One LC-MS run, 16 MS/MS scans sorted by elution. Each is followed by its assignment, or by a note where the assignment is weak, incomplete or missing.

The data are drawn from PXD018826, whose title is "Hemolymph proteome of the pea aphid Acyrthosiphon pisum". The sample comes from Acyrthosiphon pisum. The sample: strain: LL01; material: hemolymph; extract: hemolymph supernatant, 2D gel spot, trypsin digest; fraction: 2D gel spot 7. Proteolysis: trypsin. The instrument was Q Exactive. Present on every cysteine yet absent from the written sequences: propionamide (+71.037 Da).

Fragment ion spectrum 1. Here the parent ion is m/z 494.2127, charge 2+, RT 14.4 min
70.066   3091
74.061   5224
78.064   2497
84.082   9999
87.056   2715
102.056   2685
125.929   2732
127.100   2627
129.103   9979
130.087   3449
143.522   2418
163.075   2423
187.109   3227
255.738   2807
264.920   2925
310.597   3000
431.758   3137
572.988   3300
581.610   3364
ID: TM[+15.9949]TGEYNR
Certainty: 40%
Fragment annotation:
a1 74.061
immonium N 87.056
immonium E 102.056

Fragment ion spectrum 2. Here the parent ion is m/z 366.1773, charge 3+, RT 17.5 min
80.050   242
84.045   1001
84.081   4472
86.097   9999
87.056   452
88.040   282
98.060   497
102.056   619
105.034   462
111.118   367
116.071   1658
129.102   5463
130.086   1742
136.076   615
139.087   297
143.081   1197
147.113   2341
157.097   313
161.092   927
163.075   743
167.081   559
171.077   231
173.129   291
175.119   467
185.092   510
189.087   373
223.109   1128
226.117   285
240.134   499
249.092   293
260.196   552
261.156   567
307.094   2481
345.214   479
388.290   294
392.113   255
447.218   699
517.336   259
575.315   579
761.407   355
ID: STM[+15.9949]EDEKIK
Certainty: 99%
Molecular formula: C44H77N11O19S; Theoretical neutral mass: 1095.5118 Da; Matched intensity: 65%
Fragment annotation:
immonium L/I 86.097
y1-H2O 129.102
immonium K-NH3 84.081
y1 147.113
y1-NH3 130.086
immonium E-H2O 84.045
a2 161.092
immonium E 102.056
y2 260.196
b2 189.087
y6 761.407
y3 388.290
immonium D 88.040
y4 517.336
int. M[+15.9949]ED 392.113
b2-H2O 171.077

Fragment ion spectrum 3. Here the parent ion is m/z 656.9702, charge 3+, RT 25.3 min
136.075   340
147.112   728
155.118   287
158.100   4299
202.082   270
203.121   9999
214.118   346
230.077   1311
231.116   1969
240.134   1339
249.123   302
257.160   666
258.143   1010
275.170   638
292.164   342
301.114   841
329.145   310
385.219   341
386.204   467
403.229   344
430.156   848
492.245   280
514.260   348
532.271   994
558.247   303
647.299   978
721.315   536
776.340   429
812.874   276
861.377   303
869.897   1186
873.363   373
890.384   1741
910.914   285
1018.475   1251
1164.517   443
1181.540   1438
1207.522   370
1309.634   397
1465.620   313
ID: MVNDAEKYKNEDEQQK
Certainty: 99%
Molecular formula: C81H129N23O32S; Theoretical neutral mass: 1967.8895 Da; Matched intensity: 80%
Fragment annotation:
a2 203.121
b2 231.116
y7 890.384
y9 1181.540
int. ND 230.077
y8 1018.475
y14^2 869.897
y2-NH3 258.143
y4 532.271
y5 647.299
int. NDAE 430.156
int. NDA 301.114
y1 147.112
y2-H2O 257.160
y2 275.170
y3-NH3 386.204
y9-NH3 1164.517
y6 776.340
y10 1309.634
y7-NH3 873.363
y4-H2O 514.260
int. VN 214.118
y3 403.229
int. KY 292.164
y3-H2O 385.219
immonium Y 136.075
int. VND 329.145
y14-NH3^2 861.377
y15-NH3^2 910.914
int. AEKY 492.245
y13^2 812.874
int. ND-CO 202.082

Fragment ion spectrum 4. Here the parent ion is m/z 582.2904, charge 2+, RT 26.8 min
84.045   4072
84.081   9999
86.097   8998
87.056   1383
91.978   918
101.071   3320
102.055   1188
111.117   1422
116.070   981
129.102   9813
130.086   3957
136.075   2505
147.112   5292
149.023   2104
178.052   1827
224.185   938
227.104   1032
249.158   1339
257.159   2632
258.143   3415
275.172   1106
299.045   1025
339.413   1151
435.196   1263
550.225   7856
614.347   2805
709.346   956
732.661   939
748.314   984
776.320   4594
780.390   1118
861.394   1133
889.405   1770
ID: RYDDPEIQK
Certainty: 95%
Molecular formula: C50H78N14O18; Theoretical neutral mass: 1162.5619 Da; Matched intensity: 81%
Fragment annotation:
immonium K-NH3 84.081
y1-H2O 129.102
immonium L/I 86.097
b4 550.225
y1 147.112
b6 776.320
immonium E-H2O 84.045
y1-NH3 130.086
y2-NH3 258.143
immonium Q 101.071
y5 614.347
y2-H2O 257.159
immonium Y 136.075
b7 889.405
b3 435.196
immonium E 102.055
y2 275.172
int. PE 227.104

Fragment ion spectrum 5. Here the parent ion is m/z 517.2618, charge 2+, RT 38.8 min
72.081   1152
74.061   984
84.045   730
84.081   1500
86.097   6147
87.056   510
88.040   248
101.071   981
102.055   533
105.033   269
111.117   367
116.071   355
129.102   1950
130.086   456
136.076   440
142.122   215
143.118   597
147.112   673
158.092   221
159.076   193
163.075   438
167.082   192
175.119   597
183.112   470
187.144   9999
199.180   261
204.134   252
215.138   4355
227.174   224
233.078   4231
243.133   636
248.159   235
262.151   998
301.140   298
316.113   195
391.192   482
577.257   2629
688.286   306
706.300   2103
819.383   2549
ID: TLLEGEESR
Certainty: 95%
Molecular formula: C42H72N12O18; Theoretical neutral mass: 1032.5088 Da; Matched intensity: 68%
Fragment annotation:
a2 187.144
immonium L/I 86.097
b2 215.138
y5 577.257
y7 819.383
y6 706.300
y2 262.151
a1 74.061
immonium E-H2O 84.045
int. LE 243.133
y1 175.119
immonium E 102.055
y3 391.192
y6-H2O 688.286
int. LL-CO 199.180
int. LL 227.174
y1-NH3 158.092
int. EGE 316.113

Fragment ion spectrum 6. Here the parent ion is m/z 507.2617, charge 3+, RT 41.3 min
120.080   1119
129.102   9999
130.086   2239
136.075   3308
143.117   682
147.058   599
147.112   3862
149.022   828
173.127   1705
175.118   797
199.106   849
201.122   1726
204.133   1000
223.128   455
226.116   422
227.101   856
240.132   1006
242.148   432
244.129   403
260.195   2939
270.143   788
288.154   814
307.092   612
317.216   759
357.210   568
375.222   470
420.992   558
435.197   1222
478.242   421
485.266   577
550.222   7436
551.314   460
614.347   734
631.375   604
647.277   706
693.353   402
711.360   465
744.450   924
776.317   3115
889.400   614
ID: RYDDPEIQKDLK
Certainty: 99%
Molecular formula: C66H106N18O23; Theoretical neutral mass: 1518.7678 Da; Matched intensity: 72%
Fragment annotation:
y1-H2O 129.102
b4 550.222
y1 147.112
immonium Y 136.075
b6 776.317
y2 260.195
y1-NH3 130.086
b3 435.197
int. PE 227.101
int. PE-CO 199.106
y5-NH3 614.347
b5 647.277
b7 889.400
y5 631.375
int. IQKD 485.266
y3-H2O 357.210
y3 375.222
int. PEIQKD 711.360
int. IQ 242.148
int. KD 244.129

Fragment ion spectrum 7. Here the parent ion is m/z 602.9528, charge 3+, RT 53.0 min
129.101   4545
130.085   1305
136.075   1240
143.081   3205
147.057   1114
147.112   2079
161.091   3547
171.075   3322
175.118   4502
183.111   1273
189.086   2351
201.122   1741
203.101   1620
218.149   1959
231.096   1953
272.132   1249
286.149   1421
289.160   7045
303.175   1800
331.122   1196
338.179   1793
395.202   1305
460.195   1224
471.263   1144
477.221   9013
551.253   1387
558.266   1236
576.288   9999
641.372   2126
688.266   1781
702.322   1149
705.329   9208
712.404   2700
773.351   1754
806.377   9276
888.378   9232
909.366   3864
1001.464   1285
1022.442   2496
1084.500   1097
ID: VTHGYSGADLTEVCQR
Certainty: 99%
Molecular formula: C75H119N23O27S; Theoretical neutral mass: 1805.8366 Da; Matched intensity: 61%
Fragment annotation:
y4 576.288
y6 806.377
b9 888.378
y5 705.329
y3 477.221
y1 175.118
int. TE 231.096
y2 303.175
b3 338.179
b8 773.351
b2 201.122
int. TE-CO 203.101
y2-NH3 286.149
b4 395.202
b10 1001.464
b2-H2O 183.111
immonium Y 136.075
b5 558.266
y3-NH3 460.195
int. SGAD 331.122
b7 702.322
b11-H2O 1084.500

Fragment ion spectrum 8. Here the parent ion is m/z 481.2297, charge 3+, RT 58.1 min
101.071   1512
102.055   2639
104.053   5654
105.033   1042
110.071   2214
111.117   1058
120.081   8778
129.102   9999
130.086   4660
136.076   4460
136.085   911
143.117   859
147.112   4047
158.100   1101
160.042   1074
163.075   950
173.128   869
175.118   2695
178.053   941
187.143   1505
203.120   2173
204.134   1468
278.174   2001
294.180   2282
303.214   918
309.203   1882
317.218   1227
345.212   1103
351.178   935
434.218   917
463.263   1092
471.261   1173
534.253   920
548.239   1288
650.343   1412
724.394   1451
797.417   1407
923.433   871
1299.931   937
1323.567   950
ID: no peptide assigned

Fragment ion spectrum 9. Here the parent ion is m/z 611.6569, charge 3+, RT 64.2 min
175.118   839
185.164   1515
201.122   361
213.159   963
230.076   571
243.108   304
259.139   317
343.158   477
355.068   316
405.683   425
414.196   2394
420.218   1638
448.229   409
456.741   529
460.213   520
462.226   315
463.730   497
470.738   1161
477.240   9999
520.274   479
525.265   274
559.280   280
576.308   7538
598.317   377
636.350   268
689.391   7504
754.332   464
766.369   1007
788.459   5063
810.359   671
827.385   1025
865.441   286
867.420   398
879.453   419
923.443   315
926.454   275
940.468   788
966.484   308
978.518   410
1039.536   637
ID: no peptide assigned

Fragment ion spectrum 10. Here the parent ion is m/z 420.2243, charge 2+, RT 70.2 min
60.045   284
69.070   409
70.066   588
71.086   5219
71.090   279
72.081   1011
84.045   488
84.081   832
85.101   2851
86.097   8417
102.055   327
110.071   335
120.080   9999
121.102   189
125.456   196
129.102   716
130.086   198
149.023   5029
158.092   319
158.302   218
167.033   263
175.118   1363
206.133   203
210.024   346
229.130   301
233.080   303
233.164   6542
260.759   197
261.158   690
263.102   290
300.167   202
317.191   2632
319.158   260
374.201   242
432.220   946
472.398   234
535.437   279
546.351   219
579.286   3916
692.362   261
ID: FIFDAAR
Certainty: 90%
Molecular formula: C40H58N10O10; Theoretical neutral mass: 838.4337 Da; Matched intensity: 62%
Fragment annotation:
immonium F 120.080
immonium L/I 86.097
a2 233.164
y5 579.286
y3 317.191
y1 175.118
y4 432.220
b2 261.158
y1-NH3 158.092
y2-NH3 229.130
int. FD 263.102
y6 692.362
y3-NH3 300.167

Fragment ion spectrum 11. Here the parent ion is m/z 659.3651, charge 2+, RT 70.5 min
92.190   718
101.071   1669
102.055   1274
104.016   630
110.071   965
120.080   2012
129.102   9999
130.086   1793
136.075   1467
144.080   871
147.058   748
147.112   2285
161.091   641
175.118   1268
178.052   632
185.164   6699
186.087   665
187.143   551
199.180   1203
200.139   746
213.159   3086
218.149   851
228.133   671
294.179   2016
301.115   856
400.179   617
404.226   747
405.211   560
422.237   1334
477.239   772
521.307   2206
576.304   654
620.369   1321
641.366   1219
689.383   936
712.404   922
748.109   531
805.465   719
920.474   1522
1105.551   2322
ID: VLGQDNAVVQFK
Certainty: 99%
Molecular formula: C59H96N16O18; Theoretical neutral mass: 1316.7089 Da; Matched intensity: 72%
Fragment annotation:
y1-H2O 129.102
a2 185.164
b2 213.159
y10 1105.551
y1 147.112
y4 521.307
y2 294.179
immonium F 120.080
y1-NH3 130.086
immonium Q 101.071
y8 920.474
y3 422.237
y5 620.369
int. GQD 301.115
y3-H2O 404.226
int. VQ-CO 200.139
y7 805.465
int. VQ 228.133
int. GQ 186.087
int. DNAV 400.179
y3-NH3 405.211

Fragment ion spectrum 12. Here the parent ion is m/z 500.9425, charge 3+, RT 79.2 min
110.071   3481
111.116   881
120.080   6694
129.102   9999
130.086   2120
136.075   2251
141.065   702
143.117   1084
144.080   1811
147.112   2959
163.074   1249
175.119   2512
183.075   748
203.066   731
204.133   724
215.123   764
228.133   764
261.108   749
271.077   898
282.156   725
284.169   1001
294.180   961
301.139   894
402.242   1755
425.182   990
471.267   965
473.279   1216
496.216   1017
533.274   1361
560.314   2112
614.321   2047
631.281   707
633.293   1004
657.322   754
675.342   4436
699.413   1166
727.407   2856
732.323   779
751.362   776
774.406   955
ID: QRIESLVDSALNR
Certainty: 99%
Molecular formula: C62H109N21O22; Theoretical neutral mass: 1499.8056 Da; Matched intensity: 28%
Fragment annotation:
y6 675.342
b6 727.407
y1 175.119
y5 560.314
b5 614.321
y3 402.242
y4 473.279
a6 699.413
y7 774.406
y6-H2O 657.322

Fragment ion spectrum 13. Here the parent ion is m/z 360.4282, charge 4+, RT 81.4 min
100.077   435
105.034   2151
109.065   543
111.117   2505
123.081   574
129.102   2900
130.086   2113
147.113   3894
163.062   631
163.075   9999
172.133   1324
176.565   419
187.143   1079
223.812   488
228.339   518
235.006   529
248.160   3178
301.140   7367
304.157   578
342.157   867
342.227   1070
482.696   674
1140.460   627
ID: unidentified

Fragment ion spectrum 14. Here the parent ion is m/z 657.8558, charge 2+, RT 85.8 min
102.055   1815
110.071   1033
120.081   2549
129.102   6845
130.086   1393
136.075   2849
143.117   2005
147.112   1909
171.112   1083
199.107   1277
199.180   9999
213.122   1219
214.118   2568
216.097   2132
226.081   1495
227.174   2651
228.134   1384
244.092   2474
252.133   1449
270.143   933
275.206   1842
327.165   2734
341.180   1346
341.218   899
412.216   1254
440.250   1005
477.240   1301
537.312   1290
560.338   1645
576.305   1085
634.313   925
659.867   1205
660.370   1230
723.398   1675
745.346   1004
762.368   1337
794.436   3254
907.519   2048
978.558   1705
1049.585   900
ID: [+42.0106]-AVNLLQTNNTGK
Certainty: 90%
Molecular formula: C55H95N17O20; Theoretical neutral mass: 1313.6939 Da; Matched intensity: 23%
Fragment annotation:
y1-H2O 129.102
b3 327.165
y1 147.112
y1-NH3 130.086
y7 762.368
b2 213.122
b4 440.250
y7-NH3 745.346
y6 634.313

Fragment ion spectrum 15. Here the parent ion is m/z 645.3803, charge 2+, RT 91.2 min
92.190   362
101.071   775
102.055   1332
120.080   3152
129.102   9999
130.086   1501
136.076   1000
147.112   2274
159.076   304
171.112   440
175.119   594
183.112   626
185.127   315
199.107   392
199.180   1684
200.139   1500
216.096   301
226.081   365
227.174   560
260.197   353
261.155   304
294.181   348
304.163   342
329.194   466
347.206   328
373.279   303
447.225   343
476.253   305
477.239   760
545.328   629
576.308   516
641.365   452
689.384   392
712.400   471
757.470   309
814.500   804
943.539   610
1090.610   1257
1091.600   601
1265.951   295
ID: AKFEGLVGDLIK
Certainty: 90%
Molecular formula: C60H100N14O17; Theoretical neutral mass: 1288.7391 Da; Matched intensity: 68%
Fragment annotation:
y1-H2O 129.102
immonium F 120.080
y1 147.112
y1-NH3 130.086
b2 200.139
immonium E 102.055
y10 1090.610
y8 814.500
y5 545.328
b2-NH3 183.112
y9 943.539
b3-H2O 329.194
y2 260.197
int. FEGL 447.225
b3 347.206
b4 476.253
y3 373.279

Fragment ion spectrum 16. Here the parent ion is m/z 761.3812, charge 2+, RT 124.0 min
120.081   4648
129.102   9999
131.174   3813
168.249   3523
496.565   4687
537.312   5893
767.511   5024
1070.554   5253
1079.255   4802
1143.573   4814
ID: KYSAIYGRFDCK
Certainty: 35%
Fragment annotation:
y1-H2O 129.102
y9 1143.573
immonium F 120.081